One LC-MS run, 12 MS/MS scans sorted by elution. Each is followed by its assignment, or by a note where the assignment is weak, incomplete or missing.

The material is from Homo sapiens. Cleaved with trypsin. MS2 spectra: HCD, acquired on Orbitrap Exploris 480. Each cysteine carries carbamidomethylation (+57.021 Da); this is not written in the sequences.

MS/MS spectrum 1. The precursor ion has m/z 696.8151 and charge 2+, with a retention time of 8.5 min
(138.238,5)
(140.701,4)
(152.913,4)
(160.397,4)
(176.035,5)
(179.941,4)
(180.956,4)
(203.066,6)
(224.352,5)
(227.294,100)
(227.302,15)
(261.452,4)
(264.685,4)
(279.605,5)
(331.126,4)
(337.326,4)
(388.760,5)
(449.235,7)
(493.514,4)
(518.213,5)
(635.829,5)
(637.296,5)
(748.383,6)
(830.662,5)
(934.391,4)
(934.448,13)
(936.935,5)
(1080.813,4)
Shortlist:
1. SDQQGEALDSSQK | probable, 90%
Order not shown by the fragments: S1-D2, G5-E6, A7-D9, S10-K13
Peak identities: b2 203.066; b3 331.126; y4 449.235; y7 748.383; y9 934.448

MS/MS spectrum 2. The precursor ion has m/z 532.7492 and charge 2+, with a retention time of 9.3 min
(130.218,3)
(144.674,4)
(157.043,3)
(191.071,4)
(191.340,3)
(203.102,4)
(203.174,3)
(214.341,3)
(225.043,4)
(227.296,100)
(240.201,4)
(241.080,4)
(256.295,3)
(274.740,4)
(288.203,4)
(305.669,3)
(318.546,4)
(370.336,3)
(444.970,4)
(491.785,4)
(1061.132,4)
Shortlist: unidentified

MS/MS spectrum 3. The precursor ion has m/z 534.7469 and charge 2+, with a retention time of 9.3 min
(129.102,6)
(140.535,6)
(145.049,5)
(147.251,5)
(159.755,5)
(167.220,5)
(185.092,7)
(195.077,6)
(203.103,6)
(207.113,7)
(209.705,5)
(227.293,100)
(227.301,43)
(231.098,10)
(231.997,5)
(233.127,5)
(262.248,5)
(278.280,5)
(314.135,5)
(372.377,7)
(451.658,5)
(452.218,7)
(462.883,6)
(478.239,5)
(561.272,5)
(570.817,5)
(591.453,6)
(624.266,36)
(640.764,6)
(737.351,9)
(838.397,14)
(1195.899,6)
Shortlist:
1. ETTLGDM[+15.9949]TGK | probable, 90%
Order not shown by the fragments: E1-T2, G5-D6, M7-K10
Peak identities: y1-H2O 129.102; a2 203.103; b2 231.098; b3-H2O 314.135; y4 452.218; y6 624.266; y7 737.351; y8 838.397

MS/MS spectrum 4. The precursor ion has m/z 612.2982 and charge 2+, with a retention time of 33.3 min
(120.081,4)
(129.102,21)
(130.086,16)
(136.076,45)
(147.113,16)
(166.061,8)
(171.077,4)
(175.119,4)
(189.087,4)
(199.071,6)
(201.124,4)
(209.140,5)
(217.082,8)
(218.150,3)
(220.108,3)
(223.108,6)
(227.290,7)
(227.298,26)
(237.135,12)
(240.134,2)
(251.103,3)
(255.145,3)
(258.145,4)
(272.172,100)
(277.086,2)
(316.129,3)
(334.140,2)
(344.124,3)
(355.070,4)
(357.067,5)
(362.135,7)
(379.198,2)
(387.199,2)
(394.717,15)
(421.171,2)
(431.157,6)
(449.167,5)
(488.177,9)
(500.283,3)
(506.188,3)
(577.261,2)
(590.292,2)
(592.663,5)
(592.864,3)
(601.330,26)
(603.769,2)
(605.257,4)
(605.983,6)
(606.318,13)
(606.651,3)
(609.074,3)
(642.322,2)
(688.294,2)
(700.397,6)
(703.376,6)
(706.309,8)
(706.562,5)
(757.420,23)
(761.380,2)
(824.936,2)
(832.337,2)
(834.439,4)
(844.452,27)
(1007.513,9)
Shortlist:
1. ESYSGVTLDPR | secure, 99%
Order not shown by the fragments: E1-S2
Peak identities: imm. Y 136.076; y1 175.119; a2 189.087; b2-H2O 199.071; int VT 201.124; b2 217.082; int SY-CO 223.108; int GVT-H2O 240.134; int SY 251.103; y2-NH3 255.145; int GVT 258.145; y2 272.172; b3-H2O 362.135; y3 387.199; b4-H2O 449.167; y4 500.283; b5-H2O 506.188; y5 601.330; b6-H2O 605.257; y6 700.397; b7-H2O 706.309; y7 757.420; y8 844.452; y9 1007.513

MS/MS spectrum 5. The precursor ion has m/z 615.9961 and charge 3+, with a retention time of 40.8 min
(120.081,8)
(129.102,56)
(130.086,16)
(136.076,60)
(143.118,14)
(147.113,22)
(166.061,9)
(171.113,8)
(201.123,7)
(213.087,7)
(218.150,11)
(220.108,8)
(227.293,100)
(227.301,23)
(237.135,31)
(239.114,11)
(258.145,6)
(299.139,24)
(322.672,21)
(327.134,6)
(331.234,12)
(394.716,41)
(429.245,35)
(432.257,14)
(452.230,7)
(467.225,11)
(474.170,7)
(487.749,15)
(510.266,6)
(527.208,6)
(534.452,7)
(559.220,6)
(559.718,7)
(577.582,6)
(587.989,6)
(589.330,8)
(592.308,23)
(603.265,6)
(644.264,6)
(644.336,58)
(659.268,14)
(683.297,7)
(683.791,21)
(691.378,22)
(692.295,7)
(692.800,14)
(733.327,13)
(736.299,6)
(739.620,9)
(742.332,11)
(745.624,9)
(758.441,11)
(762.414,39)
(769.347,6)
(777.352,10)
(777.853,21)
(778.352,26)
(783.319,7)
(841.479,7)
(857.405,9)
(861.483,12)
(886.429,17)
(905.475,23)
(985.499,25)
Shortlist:
1. VKPPEGYDVVAVYPNAK | secure, 99%
Order not shown by the fragments: V1-D8, P14-N15
Peak identities: y1-H2O 129.102; y1-NH3 130.086; imm. Y 136.076; y1 147.113; y2-NH3 201.123; y2 218.150; y4 429.245; y5 592.308; int PPEGYD 659.268; y6 691.378; y7 762.414; y8 861.483; b8 886.429; b9 985.499

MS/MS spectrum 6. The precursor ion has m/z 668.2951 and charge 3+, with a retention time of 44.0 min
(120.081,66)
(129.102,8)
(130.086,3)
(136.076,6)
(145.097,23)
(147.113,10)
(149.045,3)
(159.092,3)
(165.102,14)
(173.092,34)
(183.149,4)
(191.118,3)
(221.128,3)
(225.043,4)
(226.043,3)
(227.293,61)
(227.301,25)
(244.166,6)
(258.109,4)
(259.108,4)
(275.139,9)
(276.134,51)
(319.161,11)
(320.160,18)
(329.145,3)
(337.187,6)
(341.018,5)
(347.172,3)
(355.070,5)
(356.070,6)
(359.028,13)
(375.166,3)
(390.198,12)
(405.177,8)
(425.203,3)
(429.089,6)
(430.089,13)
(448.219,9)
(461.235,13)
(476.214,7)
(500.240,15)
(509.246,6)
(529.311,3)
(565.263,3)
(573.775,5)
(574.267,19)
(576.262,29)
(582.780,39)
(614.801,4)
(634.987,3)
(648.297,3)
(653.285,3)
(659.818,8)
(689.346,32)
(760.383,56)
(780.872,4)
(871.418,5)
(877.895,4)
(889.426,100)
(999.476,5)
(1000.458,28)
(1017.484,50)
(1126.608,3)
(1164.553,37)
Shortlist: unassigned
A peptide near this m/z would explain some peaks: TAFQEALDAAGDK [z=2] - y1 147.113; b2 173.092; y3 319.161; b3 320.160; y4 390.198; b4 448.219; y5 461.235; y6 576.262; b6 648.297; y7 689.346; y8 760.383; y9 889.426; y10 1017.484; y11 1164.553

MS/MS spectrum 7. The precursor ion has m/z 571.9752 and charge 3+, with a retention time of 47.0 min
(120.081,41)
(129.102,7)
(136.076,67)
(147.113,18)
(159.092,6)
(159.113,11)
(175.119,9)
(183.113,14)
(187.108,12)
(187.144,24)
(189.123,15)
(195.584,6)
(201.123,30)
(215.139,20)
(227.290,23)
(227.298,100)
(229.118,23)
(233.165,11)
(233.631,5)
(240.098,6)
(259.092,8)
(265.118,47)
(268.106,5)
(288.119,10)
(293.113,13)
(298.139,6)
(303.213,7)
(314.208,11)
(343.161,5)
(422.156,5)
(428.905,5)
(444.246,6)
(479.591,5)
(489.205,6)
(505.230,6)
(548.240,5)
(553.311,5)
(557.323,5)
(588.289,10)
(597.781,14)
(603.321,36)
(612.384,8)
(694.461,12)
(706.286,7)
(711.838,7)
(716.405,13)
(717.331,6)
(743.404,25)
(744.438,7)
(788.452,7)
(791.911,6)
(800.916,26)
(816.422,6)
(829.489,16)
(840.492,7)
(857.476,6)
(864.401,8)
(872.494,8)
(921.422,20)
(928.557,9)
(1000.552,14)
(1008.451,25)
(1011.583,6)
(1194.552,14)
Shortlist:
1. LDSGDLLQQAQEIRK | secure, 99%
Order not shown by the fragments: S3-L6, A10-I13
Peak identities: y1-H2O 129.102; y1 147.113; a2 201.123; b2 229.118; b3-H2O 298.139; y2 303.213; y9++ 557.323; y13++ 743.404; y6 744.438; y14-H2O++ 791.911; y14++ 800.916; y7 872.494; y8 1000.552

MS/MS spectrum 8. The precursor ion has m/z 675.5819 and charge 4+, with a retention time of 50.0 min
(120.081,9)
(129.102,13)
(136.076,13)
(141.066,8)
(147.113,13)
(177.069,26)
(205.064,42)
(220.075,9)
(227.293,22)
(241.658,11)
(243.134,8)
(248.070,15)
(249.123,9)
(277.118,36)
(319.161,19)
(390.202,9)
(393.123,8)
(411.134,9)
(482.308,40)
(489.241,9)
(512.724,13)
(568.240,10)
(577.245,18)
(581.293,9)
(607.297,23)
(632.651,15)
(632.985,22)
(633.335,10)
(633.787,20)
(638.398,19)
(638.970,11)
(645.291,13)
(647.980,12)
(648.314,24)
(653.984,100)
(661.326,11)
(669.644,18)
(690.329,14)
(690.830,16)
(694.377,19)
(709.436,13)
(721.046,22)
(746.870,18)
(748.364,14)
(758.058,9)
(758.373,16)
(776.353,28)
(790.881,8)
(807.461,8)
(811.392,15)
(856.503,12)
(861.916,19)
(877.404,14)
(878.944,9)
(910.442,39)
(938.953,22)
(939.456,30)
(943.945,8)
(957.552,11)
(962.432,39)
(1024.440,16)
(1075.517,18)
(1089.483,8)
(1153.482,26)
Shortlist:
1. CSYQPTM[+15.9949]EGVHTVHVTFAGVPIPR | probable, 90%
Order not shown by the fragments: C1-S2, P5-V15, G19-V20, P21-R24
Peak identities: imm. F 120.081; imm. Y 136.076; a2 220.075; y4++ 241.658; b2 248.070; b3-H2O 393.123; b3 411.134; y4 482.308; y6 638.398; y7 709.436; y20+++ 721.046; y8 856.503; y9 957.552

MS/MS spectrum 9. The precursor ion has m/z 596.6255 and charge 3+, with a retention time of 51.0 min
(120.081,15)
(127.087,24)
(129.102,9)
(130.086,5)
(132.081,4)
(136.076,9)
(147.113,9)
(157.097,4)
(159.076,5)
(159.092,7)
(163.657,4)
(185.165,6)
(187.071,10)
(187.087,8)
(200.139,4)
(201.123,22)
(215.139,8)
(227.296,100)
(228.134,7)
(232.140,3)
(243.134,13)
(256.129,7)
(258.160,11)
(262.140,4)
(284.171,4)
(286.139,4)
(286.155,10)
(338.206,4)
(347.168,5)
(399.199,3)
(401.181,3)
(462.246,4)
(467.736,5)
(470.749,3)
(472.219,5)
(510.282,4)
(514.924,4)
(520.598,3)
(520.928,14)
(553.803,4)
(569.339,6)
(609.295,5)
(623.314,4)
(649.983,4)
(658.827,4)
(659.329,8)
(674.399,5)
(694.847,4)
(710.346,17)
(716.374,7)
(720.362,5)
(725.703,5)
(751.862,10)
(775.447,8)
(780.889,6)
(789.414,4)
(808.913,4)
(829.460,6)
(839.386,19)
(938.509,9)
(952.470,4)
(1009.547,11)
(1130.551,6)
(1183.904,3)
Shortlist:
1. VWDAVSGDELM[+15.9949]TLAHK | secure, 99%
Order not shown by the fragments: V1-W2, G7-E9, T12-A14
Peak identities: y1-H2O 129.102; y1-NH3 130.086; y1 147.113; imm. W 159.092; a2 258.160; y2 284.171; b2 286.155; b3 401.181; y8-H2O++ 470.749; b4 472.219; y5 569.339; y11++ 609.295; y12++ 658.827; y6 716.374; y14++ 751.862; y7 829.460; y10 1130.551
Another precursor seems to contribute: SPAYTLVWTR [z=2] - b3 256.129; y3 462.246; y5 674.399; y6 775.447; y7 938.509; y8 1009.547

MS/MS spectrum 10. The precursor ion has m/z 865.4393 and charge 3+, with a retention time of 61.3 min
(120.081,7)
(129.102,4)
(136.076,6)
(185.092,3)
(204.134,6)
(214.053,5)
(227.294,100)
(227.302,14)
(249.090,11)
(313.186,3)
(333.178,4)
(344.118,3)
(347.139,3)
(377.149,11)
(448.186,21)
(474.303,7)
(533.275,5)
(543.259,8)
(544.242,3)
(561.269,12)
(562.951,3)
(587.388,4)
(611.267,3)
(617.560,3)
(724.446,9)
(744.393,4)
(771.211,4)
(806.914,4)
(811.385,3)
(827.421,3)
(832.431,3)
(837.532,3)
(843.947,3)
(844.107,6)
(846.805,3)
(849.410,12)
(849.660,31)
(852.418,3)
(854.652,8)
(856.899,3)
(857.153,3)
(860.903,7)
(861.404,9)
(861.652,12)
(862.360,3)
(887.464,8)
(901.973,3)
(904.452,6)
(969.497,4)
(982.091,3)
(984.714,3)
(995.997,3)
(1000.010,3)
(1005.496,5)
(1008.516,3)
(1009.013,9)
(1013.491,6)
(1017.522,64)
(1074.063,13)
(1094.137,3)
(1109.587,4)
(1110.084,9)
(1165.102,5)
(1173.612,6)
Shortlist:
1. TM[+15.9949]QALPYSTVGNSNNYLHLSVLR | probable, 90%
Order not shown by the fragments: T1-M2, P6-Y7, T9-Y16, S20-R23
Peak identities: imm. Y 136.076; b2-CH4SO 185.092; b2 249.090; int QAL 313.186; int M[+15.9949]QA 347.139; b3 377.149; b4 448.186; y4 474.303; a5 533.275; b5-H2O 543.259; b5-NH3 544.242; b5 561.269; y5 587.388; y6 724.446; y7 837.532; y15++ 843.947; parent-CH4SO+++ 844.107; y16++ 887.464; y18-H2O++ 1008.516; y18-NH3++ 1009.013; y18++ 1017.522; y19++ 1074.063; y20++ 1109.587; y20++ isotope 1110.084; y21-NH3++ 1165.102; y21++ 1173.612

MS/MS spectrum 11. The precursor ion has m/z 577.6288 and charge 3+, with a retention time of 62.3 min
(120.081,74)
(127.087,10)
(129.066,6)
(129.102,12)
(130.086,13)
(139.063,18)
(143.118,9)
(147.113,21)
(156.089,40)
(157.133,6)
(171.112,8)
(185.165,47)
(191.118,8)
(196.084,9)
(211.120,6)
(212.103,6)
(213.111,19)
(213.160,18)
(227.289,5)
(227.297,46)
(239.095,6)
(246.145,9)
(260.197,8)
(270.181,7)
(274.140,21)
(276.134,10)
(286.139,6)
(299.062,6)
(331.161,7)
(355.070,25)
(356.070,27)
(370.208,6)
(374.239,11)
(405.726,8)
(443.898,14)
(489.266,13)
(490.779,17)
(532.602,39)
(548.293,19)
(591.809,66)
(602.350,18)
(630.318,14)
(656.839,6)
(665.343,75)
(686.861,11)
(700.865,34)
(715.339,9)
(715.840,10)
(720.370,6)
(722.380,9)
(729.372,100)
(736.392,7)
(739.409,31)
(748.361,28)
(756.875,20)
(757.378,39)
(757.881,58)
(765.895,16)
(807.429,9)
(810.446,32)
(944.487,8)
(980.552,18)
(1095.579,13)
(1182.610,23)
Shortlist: unassigned

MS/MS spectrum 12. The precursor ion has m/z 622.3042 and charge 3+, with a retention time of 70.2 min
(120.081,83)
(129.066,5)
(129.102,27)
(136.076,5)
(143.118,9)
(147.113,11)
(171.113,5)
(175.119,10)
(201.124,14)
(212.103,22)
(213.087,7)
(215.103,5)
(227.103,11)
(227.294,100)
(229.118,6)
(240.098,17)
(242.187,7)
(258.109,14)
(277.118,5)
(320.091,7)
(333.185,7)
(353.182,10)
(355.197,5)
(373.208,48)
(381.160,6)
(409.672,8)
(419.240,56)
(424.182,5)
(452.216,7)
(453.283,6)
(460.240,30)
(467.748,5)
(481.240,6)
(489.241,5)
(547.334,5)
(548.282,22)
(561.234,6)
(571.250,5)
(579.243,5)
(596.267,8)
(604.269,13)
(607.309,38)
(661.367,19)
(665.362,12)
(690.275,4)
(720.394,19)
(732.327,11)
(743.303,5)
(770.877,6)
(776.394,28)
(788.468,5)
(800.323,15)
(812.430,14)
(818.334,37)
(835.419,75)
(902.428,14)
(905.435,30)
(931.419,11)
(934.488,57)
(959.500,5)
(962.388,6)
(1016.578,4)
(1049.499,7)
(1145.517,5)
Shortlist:
1. EQLQDM[+15.9949]GLVDLFSPEK | secure, 99%
Order not shown by the fragments: E1-Q2, L3-G7, P14-E15
Peak identities: imm. F 120.081; y1-H2O 129.102; int GL-CO 143.118; y1 147.113; int GL 171.113; int DL-CO 201.124; int VD 215.103; int PE 227.103; int DL 229.118; b2-H2O 240.098; b2 258.109; int DM[+15.9949]G 320.091; b3-H2O 353.182; y3-H2O 355.197; y3 373.208; y4 460.240; y8++ 467.748; b4-H2O 481.240; b5-H2O 596.267; y5 607.309; y6 720.394; b6-H2O 743.303; b7-H2O 800.323; b7 818.334; y7 835.419; b8 931.419; y8 934.488; b10 1145.517